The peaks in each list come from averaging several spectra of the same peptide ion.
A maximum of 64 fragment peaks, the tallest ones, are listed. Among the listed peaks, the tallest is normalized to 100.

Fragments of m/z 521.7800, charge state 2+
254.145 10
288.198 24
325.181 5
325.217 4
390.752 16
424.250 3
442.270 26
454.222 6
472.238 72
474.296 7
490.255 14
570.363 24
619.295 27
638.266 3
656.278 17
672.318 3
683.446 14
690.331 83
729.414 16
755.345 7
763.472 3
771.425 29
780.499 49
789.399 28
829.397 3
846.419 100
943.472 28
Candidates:
- VPGVAESDLR [99%]
Modified residues: none
Theoretical neutral mass: 1041.5455 Da
Explained intensity: 67%
Backbone bonds with an ion: 7 of 9
Fragment assignments: 254.15 is b3; 288.20 is y2; 325.18 is int. PGVA; 424.25 is b5; 454.22 is int. PGVAE; 472.24 is y9(2+); 490.26 is y4; 619.30 is y5; 672.32 is y6-18; 690.33 is y6; 755.35 is b8; 789.40 is y7; 829.40 is y8-17; 846.42 is y8; 943.47 is y9

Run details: Taxonomy: Zea mays. Tandem mass spectra were obtained by CID.